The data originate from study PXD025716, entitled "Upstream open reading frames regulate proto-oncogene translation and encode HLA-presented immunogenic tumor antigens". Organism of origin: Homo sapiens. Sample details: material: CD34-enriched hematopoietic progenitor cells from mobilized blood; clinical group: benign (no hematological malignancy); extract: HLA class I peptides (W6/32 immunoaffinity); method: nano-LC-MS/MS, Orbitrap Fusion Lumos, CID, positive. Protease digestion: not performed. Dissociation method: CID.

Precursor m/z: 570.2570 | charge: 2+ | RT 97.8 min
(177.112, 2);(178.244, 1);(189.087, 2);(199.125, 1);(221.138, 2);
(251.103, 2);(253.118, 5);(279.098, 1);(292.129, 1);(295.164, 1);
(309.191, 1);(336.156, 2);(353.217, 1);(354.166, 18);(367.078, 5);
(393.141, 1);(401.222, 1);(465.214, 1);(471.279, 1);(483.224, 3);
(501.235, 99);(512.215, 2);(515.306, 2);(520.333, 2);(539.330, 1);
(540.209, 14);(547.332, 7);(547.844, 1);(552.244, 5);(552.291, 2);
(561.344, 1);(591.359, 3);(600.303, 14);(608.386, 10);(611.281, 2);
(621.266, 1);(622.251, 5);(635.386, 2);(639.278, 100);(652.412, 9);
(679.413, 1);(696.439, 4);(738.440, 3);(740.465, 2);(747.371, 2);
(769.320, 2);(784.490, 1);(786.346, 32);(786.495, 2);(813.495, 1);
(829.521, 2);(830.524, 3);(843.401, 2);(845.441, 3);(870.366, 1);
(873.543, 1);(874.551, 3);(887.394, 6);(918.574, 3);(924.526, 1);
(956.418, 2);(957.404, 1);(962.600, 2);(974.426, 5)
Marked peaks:
internal TS: 189.087
a2: 251.103
y2: 253.118
b2: 279.098
y3-H2O: 336.156
y3: 354.166
b3: 393.141
y4-H2O: 483.224
y4: 501.235
a4: 512.215
b4: 540.209
y5: 600.303
a5: 611.281
b5-H2O: 621.266
b5-NH3: 622.251
b5: 639.278
y6: 747.371
b6-NH3: 769.320
b6: 786.346
y7-H2O: 843.401
b7-NH3: 870.366
b7: 887.394
b8-H2O: 956.418
b8-NH3: 957.404
b8: 974.426
Proposed sequence: DYNFVFTSF
Reliability: 0.99
Modified residues: none
Molecular formula: C56H70N10O16
Theoretical neutral mass: 1138.4971 Da
Mass error: +2.0 ppm
Matched intensity: 77%
Species: Homo sapiens